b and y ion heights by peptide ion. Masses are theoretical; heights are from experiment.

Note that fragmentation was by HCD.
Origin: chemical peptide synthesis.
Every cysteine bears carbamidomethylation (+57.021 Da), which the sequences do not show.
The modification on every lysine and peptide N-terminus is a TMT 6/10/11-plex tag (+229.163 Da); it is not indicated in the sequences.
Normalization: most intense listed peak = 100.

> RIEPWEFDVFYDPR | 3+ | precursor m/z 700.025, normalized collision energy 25
272.172 = 63 <y2>
314.703 = 1 <b3^2>
520.790 = 1 <b6^2>
628.398 = 1 <b3>
651.838 = 7 <b8^2>
701.372 = 4 <b9^2>
774.906 = 3 <b10^2>
913.951 = 100 <b12^2>

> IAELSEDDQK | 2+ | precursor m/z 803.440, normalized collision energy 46
343.254 = 100 <b1>
376.276 = 34 <y1>
414.291 = 74 <b2>
504.334 = 34 <y2>
543.334 = 81 <b3>
619.361 = 10 <y3>
656.418 = 13 <b4>
734.388 = 3 <y4>
743.450 = 5 <b5>
863.431 = 1 <y5>
872.493 = 1 <b6>
950.463 = 2 <y6>
987.520 = 2 <b7>
1102.547 = 2 <b8>

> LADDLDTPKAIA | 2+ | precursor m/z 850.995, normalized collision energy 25
343.254 = 20 <b1>
414.291 = 10 <b2>
529.318 = 42 <b3>
644.345 = 38 <b4>
714.411 = 16 <b9^2>
728.487 = 16 <y5>
749.930 = 42 <b10^2>
757.429 = 7 <b5>
806.472 = 100 <b11^2>
829.534 = 68 <y6>
872.456 = 70 <b6>
944.561 = 7 <y7>
973.504 = 14 <b7>
1057.646 = 25 <y8>
1172.672 = 28 <y9>
1287.699 = 6 <y10>
1358.736 = 8 <y11>

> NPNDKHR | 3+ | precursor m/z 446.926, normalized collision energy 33
175.119 = 89 <y1>
335.222 = 100 <y3^2>
344.213 = 44 <b1>
498.283 = 56 <y6^2>
514.300 = 56 <b5^2>
555.309 = 22 <b3>
582.830 = 89 <b6^2>
670.336 = 44 <b4>

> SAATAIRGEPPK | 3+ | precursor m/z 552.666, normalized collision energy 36
237.168 = 3 <y2^2>
285.694 = 24 <y3^2>
317.202 = 6 <b1>
376.276 = 28 <y1>
388.239 = 4 <b2>
450.777 = 19 <b7^2>
456.777 = 4 <y6^2>
459.276 = 5 <b3>
473.328 = 21 <y2>
479.288 = 5 <b8^2>
513.319 = 2 <y7^2>
543.809 = 100 <b9^2>
548.837 = 2 <y8^2>
560.324 = 8 <b4>
570.381 = 72 <y3>
592.335 = 3 <b10^2>
599.361 = 2 <y9^2>
631.361 = 19 <b5>
634.880 = 4 <y10^2>
640.862 = 1 <b11^2>
670.398 = 6 <y11^2>
699.424 = 1 <y4>
744.445 = 6 <b6>
756.445 = 9 <y5>
1086.610 = 2 <b9>

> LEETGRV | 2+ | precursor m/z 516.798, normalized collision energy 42
118.086 = 13 <y1>
274.187 = 7 <y2>
331.209 = 11 <y3>
343.254 = 54 <b1>
432.257 = 53 <y4>
458.258 = 33 <b6^2>
472.297 = 88 <b2>
561.299 = 29 <y5>
601.339 = 100 <b3>
690.342 = 30 <y6>
702.387 = 40 <b4>
759.409 = 55 <b5>

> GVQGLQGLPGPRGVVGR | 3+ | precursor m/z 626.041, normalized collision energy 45
175.119 = 42 <y1>
232.140 = 11 <y2>
287.192 = 31 <b1>
331.209 = 8 <y3>
370.730 = 3 <y7^2>
386.260 = 33 <b2>
430.277 = 4 <y4>
447.767 = 14 <y9^2>
487.299 = 25 <y5>
504.309 = 3 <y10^2>
514.319 = 33 <b3>
532.820 = 4 <y11^2>
571.340 = 100 <b4>
596.849 = 3 <y12^2>
653.391 = 3 <y13^2>
681.902 = 6 <y14^2>
684.424 = 42 <b5>
695.412 = 3 <b12^2>
723.923 = 1 <b13^2>
740.453 = 2 <y7>
745.931 = 5 <y15^2>
773.457 = 2 <b14^2>
795.465 = 4 <y16^2>
797.474 = 2 <y8>
812.483 = 25 <b6>
851.502 = 6 <b16^2>
869.504 = 36 <b7>
894.527 = 7 <y9>
982.588 = 5 <b8>
1064.632 = 2 <y11>
1192.691 = 1 <y12>
1362.796 = 2 <y14>
1490.855 = 1 <y15>

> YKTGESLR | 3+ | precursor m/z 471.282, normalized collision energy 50
175.119 = 100 <y1>
288.203 = 9 <y2>
375.235 = 18 <y3>
375.749 = 14 <b2^2>
426.273 = 6 <b3^2>
454.784 = 11 <b4^2>
504.278 = 2 <y4>
519.305 = 7 <b5^2>
561.299 = 9 <y5>
662.347 = 10 <y6>

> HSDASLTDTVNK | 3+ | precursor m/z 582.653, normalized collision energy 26
295.197 = 3 <y3^2>
320.666 = 3 <b4^2>
345.721 = 2 <y4^2>
364.182 = 13 <b5^2>
367.229 = 1 <b1>
376.276 = 14 <y1>
420.724 = 8 <b6^2>
453.758 = 2 <y6^2>
454.261 = 2 <b2>
471.248 = 17 <b7^2>
490.319 = 100 <y2>
528.762 = 26 <b8^2>
569.288 = 3 <b3>
579.285 = 38 <b9^2>
589.387 = 25 <y3>
628.820 = 2 <b10^2>
640.325 = 5 <b4>
690.435 = 13 <y4>
727.357 = 14 <b5>
805.462 = 15 <y5>
840.441 = 19 <b6>
906.509 = 8 <y6>
941.489 = 6 <b7>
1056.516 = 6 <b8>
1157.564 = 2 <b9>

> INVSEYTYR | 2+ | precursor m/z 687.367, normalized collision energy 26
175.119 = 85 <y1>
338.182 = 11 <y2>
343.254 = 69 <b1>
439.230 = 4 <y3>
457.297 = 29 <b2>
556.366 = 24 <b3>
602.293 = 67 <y4>
643.398 = 16 <b4>
731.336 = 7 <y5>
772.440 = 100 <b5>
818.368 = 32 <y6>
917.436 = 22 <y7>
935.504 = 47 <b6>
1031.479 = 99 <y8>
1036.551 = 56 <b7>
1199.615 = 32 <b8>

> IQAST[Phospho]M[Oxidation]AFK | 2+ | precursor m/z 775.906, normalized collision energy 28
343.254 = 100 <b1>
376.276 = 77 <y1>
471.313 = 76 <b2>
523.344 = 53 <y2>
542.350 = 50 <b3>
594.381 = 40 <y3>
629.382 = 33 <b4>
741.417 = 53 <y4>
1009.463 = 7 <y6>
1080.500 = 4 <y7>
1175.537 = 5 <b8>

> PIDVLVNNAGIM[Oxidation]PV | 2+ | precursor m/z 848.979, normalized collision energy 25
215.139 = 100 <y2>
362.174 = 52 <y3>
555.334 = 3 <b3>
654.402 = 12 <b4>
767.486 = 9 <b5>
866.555 = 30 <b6>
980.598 = 9 <b7>
1094.641 = 12 <b8>
1165.678 = 21 <b9>
1222.699 = 21 <b10>
1335.783 = 39 <b11>
1482.819 = 48 <b12>